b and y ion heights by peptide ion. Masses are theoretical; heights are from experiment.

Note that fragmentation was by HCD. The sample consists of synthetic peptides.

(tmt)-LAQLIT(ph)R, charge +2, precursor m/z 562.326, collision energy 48
m/z: 175.119 | height: 640 | label: y1
m/z: 343.254 | height: 630 | label: b1
m/z: 414.291 | height: 730 | label: b2
m/z: 542.350 | height: 1000 | label: b3
m/z: 655.434 | height: 200 | label: b4
m/z: 768.518 | height: 20 | label: b5

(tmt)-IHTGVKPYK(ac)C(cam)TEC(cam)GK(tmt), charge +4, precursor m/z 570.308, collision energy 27
m/z: 297.168 | height: 310 | label: y3^2+
m/z: 361.689 | height: 20 | label: y4^2+
m/z: 376.276 | height: 150 | label: y1
m/z: 412.213 | height: 40 | label: y5^2+
m/z: 432.594 | height: 160 | label: b9^3+
m/z: 433.297 | height: 990 | label: y2
m/z: 492.228 | height: 30 | label: y6^2+
m/z: 519.620 | height: 60 | label: b11^3+
m/z: 562.634 | height: 80 | label: b12^3+
m/z: 563.335 | height: 180 | label: b8^2+
m/z: 577.281 | height: 30 | label: y7^2+
m/z: 593.328 | height: 1000 | label: y3
m/z: 615.978 | height: 50 | label: b13^3+
m/z: 648.387 | height: 400 | label: b9^2+
m/z: 707.339 | height: 100 | label: y9^2+
m/z: 722.370 | height: 240 | label: y4
m/z: 728.403 | height: 170 | label: b10^2+
m/z: 778.926 | height: 100 | label: b11^2+
m/z: 823.418 | height: 70 | label: y5
m/z: 843.448 | height: 140 | label: b12^2+
m/z: 983.449 | height: 40 | label: y6

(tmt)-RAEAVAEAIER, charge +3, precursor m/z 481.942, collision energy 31
m/z: 175.119 | height: 1000 | label: y1
m/z: 193.639 | height: 90 | label: b1^2+
m/z: 209.126 | height: 10 | label: y3^2+
m/z: 229.158 | height: 50 | label: b2^2+
m/z: 293.679 | height: 730 | label: b3^2+
m/z: 304.162 | height: 110 | label: y2
m/z: 329.198 | height: 300 | label: b4^2+
m/z: 344.685 | height: 30 | label: y6^2+
m/z: 378.732 | height: 400 | label: b5^2+
m/z: 394.219 | height: 10 | label: y7^2+
m/z: 414.250 | height: 330 | label: b6^2+
m/z: 417.246 | height: 150 | label: y3
m/z: 478.772 | height: 470 | label: b7^2+
m/z: 488.283 | height: 320 | label: y4
m/z: 514.290 | height: 700 | label: b8^2+
m/z: 570.832 | height: 240 | label: b9^2+
m/z: 617.325 | height: 160 | label: y5
m/z: 635.354 | height: 320 | label: b10^2+
m/z: 657.388 | height: 30 | label: b4
m/z: 688.362 | height: 240 | label: y6
m/z: 787.431 | height: 60 | label: y7
m/z: 827.494 | height: 10 | label: b6
m/z: 858.468 | height: 80 | label: y8
m/z: 956.536 | height: 20 | label: b7
m/z: 987.511 | height: 10 | label: y9
m/z: 1027.573 | height: 40 | label: b8

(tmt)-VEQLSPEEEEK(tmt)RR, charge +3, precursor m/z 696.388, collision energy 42
m/z: 175.119 | height: 1000 | label: y1
m/z: 329.239 | height: 300 | label: b1
m/z: 331.220 | height: 30 | label: y2
m/z: 344.743 | height: 60 | label: y3^2+
m/z: 409.264 | height: 50 | label: y4^2+
m/z: 458.281 | height: 420 | label: b2
m/z: 473.785 | height: 60 | label: y5^2+
m/z: 538.307 | height: 80 | label: y6^2+
m/z: 586.340 | height: 560 | label: b3
m/z: 602.828 | height: 10 | label: y7^2+
m/z: 651.354 | height: 50 | label: y8^2+
m/z: 688.478 | height: 10 | label: y3
m/z: 694.870 | height: 30 | label: y9^2+
m/z: 699.424 | height: 250 | label: b4
m/z: 751.412 | height: 40 | label: y10^2+
m/z: 786.456 | height: 260 | label: b5
m/z: 815.442 | height: 50 | label: y11^2+
m/z: 878.972 | height: 50 | label: b11^2+
m/z: 879.963 | height: 110 | label: y12^2+
m/z: 957.023 | height: 180 | label: b12^2+
m/z: 1012.551 | height: 60 | label: b7
m/z: 1141.594 | height: 30 | label: b8
m/z: 1270.636 | height: 30 | label: b9
m/z: 1301.701 | height: 20 | label: y8
m/z: 1399.679 | height: 30 | label: b10

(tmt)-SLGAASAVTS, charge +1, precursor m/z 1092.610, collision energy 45
m/z: 207.098 | height: 20 | label: y2
m/z: 317.202 | height: 1000 | label: b1
m/z: 430.286 | height: 420 | label: b2
m/z: 487.308 | height: 900 | label: b3
m/z: 558.345 | height: 630 | label: b4
m/z: 629.382 | height: 340 | label: b5
m/z: 716.414 | height: 200 | label: b6
m/z: 787.451 | height: 10 | label: b7

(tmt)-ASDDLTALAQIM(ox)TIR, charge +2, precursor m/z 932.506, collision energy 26
m/z: 175.119 | height: 200 | label: y1
m/z: 301.207 | height: 200 | label: b1
m/z: 503.266 | height: 600 | label: b3
m/z: 618.293 | height: 1000 | label: b4
m/z: 903.462 | height: 200 | label: b7
m/z: 1016.546 | height: 200 | label: b8
m/z: 1246.719 | height: 400 | label: y11
m/z: 1361.746 | height: 400 | label: y12

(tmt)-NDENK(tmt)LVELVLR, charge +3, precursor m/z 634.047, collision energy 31
m/z: 175.119 | height: 1000 | label: y1
m/z: 288.203 | height: 50 | label: y2
m/z: 344.213 | height: 100 | label: b1
m/z: 387.271 | height: 40 | label: y3
m/z: 459.240 | height: 450 | label: b2
m/z: 500.355 | height: 360 | label: y4
m/z: 530.295 | height: 350 | label: b5^2+
m/z: 586.837 | height: 390 | label: b6^2+
m/z: 588.283 | height: 150 | label: b3
m/z: 599.908 | height: 90 | label: y8^2+
m/z: 629.398 | height: 100 | label: y5
m/z: 636.372 | height: 220 | label: b7^2+
m/z: 656.929 | height: 250 | label: y9^2+
m/z: 700.893 | height: 810 | label: b8^2+
m/z: 702.326 | height: 30 | label: b4
m/z: 721.451 | height: 520 | label: y10^2+
m/z: 728.466 | height: 90 | label: y6
m/z: 757.435 | height: 580 | label: b9^2+
m/z: 778.964 | height: 110 | label: y11^2+
m/z: 806.969 | height: 610 | label: b10^2+
m/z: 841.551 | height: 70 | label: y7
m/z: 863.511 | height: 430 | label: b11^2+

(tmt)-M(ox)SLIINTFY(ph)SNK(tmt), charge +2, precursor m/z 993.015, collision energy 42
m/z: 376.276 | height: 1000 | label: y1
m/z: 377.206 | height: 270 | label: b1
m/z: 464.238 | height: 350 | label: b2
m/z: 490.319 | height: 530 | label: y2
m/z: 577.351 | height: 880 | label: y3
m/z: 690.406 | height: 210 | label: b4
m/z: 820.380 | height: 270 | label: y4
m/z: 967.449 | height: 210 | label: y5
m/z: 1068.496 | height: 160 | label: y6
m/z: 1182.539 | height: 150 | label: y7
m/z: 1295.623 | height: 120 | label: y8
m/z: 1521.792 | height: 50 | label: y10

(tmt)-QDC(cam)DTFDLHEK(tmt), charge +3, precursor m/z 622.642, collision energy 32
m/z: 120.081 | height: 200 | label: immonium F
m/z: 321.692 | height: 1000 | label: y3^2+
m/z: 358.229 | height: 60 | label: b1
m/z: 376.276 | height: 450 | label: y1
m/z: 378.234 | height: 440 | label: y4^2+
m/z: 435.748 | height: 100 | label: y5^2+
m/z: 473.256 | height: 140 | label: b2
m/z: 505.318 | height: 920 | label: y2
m/z: 509.282 | height: 40 | label: y6^2+
m/z: 559.806 | height: 150 | label: y7^2+
m/z: 633.286 | height: 50 | label: b3
m/z: 642.377 | height: 460 | label: y3
m/z: 681.303 | height: 90 | label: b9^2+
m/z: 697.335 | height: 30 | label: y9^2+
m/z: 745.825 | height: 60 | label: b10^2+
m/z: 748.313 | height: 260 | label: b4
m/z: 754.848 | height: 40 | label: y10^2+
m/z: 755.461 | height: 60 | label: y4
m/z: 849.361 | height: 150 | label: b5
m/z: 870.488 | height: 70 | label: y5
m/z: 996.429 | height: 30 | label: b6
m/z: 1017.557 | height: 20 | label: y6
m/z: 1111.456 | height: 410 | label: b7
m/z: 1224.540 | height: 140 | label: b8

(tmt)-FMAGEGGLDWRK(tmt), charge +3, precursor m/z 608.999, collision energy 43
m/z: 266.692 | height: 30 | label: y2^2+
m/z: 359.732 | height: 1000 | label: y3^2+
m/z: 376.276 | height: 310 | label: y1
m/z: 377.239 | height: 260 | label: b1
m/z: 508.279 | height: 160 | label: b2
m/z: 530.809 | height: 50 | label: y7^2+
m/z: 579.316 | height: 100 | label: b3
m/z: 623.841 | height: 10 | label: y9^2+
m/z: 636.338 | height: 90 | label: b4
m/z: 659.359 | height: 30 | label: y10^2+
m/z: 718.456 | height: 80 | label: y3
m/z: 724.880 | height: 40 | label: y11^2+
m/z: 765.380 | height: 60 | label: b5
m/z: 822.402 | height: 40 | label: b6
m/z: 879.423 | height: 70 | label: b7
m/z: 1060.610 | height: 10 | label: y7
m/z: 1107.534 | height: 60 | label: b9
m/z: 1246.674 | height: 20 | label: y9